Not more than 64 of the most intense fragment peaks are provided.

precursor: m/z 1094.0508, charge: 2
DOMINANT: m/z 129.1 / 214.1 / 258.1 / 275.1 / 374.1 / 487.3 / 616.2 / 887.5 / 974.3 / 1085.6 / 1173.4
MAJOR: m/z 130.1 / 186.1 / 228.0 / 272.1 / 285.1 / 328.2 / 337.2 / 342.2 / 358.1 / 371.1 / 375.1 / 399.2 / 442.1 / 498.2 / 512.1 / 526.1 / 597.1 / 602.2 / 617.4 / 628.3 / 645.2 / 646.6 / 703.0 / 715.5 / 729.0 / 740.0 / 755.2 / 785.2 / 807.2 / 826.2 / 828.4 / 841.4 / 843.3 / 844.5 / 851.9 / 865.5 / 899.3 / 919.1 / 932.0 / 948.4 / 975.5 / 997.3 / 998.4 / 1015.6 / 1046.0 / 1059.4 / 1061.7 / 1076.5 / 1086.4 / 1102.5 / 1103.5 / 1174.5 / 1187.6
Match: VNANMDQLQAQMQVEIVQK
Estimated confidence: 0.99
Chemical formula: C91H155N27O31S2; Calculated mass: 2186.0824 Da; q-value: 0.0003
Identified fragments: y10 (1173.4) | y3 (374.1) | y5 (616.2) | y4 (487.3) | y2 (275.1) | y8 (974.3) | b2 (214.1) | y6 (715.5) | a2 (186.1) | y7 (843.3) | y8 13C (975.5) | b6 (645.2) | b3 (285.1) | y10 13C (1174.5) | b4 (399.2) | b7-H2O (755.2) | b5-H2O (512.1) | y3 13C (375.1) | y9 (1102.5)

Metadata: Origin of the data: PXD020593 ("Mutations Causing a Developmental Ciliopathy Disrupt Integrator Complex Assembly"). The study covers Drosophila melanogaster and Homo sapiens. Proteolysis: trypsin. The experiment used Orbitrap Fusion as its mass spectrometer. Fragments were measured at unit resolution, so match them within 0.5 m/z.